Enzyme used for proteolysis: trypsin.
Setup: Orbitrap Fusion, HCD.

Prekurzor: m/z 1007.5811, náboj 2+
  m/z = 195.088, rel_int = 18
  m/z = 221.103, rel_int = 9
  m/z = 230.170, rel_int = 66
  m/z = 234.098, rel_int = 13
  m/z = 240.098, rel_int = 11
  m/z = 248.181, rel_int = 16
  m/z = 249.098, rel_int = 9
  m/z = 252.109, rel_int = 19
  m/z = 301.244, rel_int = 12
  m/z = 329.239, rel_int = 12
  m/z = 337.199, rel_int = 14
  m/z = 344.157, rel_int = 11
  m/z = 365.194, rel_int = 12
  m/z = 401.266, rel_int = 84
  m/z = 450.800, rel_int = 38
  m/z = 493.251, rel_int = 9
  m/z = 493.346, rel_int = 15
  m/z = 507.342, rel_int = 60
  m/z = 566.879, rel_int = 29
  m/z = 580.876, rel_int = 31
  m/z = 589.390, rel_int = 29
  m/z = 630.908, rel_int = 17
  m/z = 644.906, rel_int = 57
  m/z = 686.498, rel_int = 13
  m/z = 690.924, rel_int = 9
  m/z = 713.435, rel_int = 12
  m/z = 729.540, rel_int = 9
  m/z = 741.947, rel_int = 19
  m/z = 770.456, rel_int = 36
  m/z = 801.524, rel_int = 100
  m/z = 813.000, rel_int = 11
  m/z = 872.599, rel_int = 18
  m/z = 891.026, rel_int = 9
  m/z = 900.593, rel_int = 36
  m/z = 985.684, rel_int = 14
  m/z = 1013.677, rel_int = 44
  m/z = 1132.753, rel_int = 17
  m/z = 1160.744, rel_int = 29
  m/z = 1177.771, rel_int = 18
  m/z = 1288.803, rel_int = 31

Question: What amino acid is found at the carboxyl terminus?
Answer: Serine, written S.

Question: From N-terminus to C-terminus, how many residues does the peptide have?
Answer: The peptide has 14 residues.

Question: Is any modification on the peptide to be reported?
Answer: Yes. Reportable: a TMT 6/10/11-plex tag on the N-terminus and a TMT 6/10/11-plex tag on K2.

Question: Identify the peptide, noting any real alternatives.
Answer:
  [TMT6plex]-VK[TMT6plex]DVLFQHGGIQQS	99%

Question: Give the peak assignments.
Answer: HG internal 195.088, cleaved tag 230.170, HGG internal 252.109, a1+ 301.244, b1+ 329.239, y3-H2O+ 344.157, HGGI internal 365.194, b7++ 644.906, b2+ 686.498, b8++ 713.435, b9++ 741.947, b10++ 770.456, b3+ 801.524, a4+ 872.599, b12++ 891.026, b4+ 900.593, a5+ 985.684, b5+ 1013.677, a6+ 1132.753, b6+ 1160.744, b7+ 1288.803